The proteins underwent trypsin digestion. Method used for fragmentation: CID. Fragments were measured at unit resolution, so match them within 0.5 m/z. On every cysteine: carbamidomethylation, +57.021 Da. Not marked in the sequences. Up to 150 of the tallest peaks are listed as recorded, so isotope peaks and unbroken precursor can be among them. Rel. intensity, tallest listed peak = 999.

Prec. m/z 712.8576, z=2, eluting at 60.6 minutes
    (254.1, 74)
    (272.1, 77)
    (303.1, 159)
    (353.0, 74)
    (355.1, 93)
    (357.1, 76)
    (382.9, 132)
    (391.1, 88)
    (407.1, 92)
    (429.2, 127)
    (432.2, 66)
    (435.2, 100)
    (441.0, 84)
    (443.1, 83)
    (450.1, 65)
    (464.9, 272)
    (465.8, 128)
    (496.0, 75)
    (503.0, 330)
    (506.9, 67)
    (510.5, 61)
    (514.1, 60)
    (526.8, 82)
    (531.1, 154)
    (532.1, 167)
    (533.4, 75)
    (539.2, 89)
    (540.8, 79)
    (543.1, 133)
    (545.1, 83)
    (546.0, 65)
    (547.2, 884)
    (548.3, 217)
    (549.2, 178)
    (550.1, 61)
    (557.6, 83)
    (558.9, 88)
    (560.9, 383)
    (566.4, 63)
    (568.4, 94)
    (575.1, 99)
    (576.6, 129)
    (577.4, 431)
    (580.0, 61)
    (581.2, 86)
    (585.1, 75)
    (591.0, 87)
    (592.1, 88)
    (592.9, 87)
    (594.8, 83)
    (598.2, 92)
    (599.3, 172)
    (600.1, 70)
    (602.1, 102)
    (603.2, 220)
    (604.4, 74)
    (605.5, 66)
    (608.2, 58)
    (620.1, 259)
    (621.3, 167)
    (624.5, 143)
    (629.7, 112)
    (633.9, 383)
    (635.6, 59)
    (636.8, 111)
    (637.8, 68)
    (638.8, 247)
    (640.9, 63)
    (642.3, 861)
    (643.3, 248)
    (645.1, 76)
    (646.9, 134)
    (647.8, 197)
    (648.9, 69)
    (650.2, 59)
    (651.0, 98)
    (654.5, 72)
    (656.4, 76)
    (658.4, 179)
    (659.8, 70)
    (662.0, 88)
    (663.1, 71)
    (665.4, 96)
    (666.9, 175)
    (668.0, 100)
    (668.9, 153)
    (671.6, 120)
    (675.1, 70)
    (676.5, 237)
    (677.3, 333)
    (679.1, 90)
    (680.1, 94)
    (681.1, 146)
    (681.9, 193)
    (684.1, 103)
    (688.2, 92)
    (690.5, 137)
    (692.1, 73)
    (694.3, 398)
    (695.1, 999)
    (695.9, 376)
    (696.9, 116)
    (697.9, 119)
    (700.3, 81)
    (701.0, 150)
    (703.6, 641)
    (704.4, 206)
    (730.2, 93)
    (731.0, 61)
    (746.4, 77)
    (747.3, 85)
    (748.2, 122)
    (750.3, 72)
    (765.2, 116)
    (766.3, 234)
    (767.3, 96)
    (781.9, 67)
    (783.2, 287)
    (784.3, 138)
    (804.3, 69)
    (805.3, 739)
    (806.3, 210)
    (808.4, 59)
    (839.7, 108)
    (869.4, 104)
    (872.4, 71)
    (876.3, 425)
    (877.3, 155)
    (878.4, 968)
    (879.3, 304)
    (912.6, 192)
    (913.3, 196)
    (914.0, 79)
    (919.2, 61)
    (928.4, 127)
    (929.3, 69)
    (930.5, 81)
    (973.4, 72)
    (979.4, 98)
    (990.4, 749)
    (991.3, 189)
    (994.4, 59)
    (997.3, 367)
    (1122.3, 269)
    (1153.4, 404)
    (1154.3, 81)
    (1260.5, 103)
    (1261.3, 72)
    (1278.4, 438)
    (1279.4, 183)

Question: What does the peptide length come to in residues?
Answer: The peptide has 13 residues.

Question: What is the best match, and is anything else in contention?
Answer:
* ASIYNAM(diox)PLEGVK (90%)

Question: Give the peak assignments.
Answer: 254.1 b3-H2O, 272.1 b3, 303.1 y3, 407.1 a4, 432.2 y4, 435.2 b4, 531.1 b5-H2O, 532.1 b5-NH3, 545.1 y5, 577.4 y10^2, 602.1 b6-H2O, 603.2 b6-NH3, 620.1 b6, 633.9 y11^2, 642.3 y6, 643.3 y6 iso1, 677.3 y12^2, 703.6 parent-H2O^2, 765.2 b7-H2O, 783.2 b7, 784.3 b7 iso1, 805.3 y7, 806.3 y7 iso1, 876.3 y8, 877.3 y8 iso1, 990.4 y9, 991.3 y9 iso1, 1122.3 b10, 1153.4 y10, 1154.3 y10 iso1, 1260.5 b12-H2O, 1261.3 b12-H2O iso1, 1278.4 b12, 1279.4 b12 iso1

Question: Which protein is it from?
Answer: Phosphoserine aminotransferase (serC, Q8XEA7), residues 336 to 348.

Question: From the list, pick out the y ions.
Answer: y3, y4, y5, y6, y7, y8, y9, y10, y11 and y12.

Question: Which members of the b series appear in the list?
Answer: b3, b4, b6, b7, b10 and b12.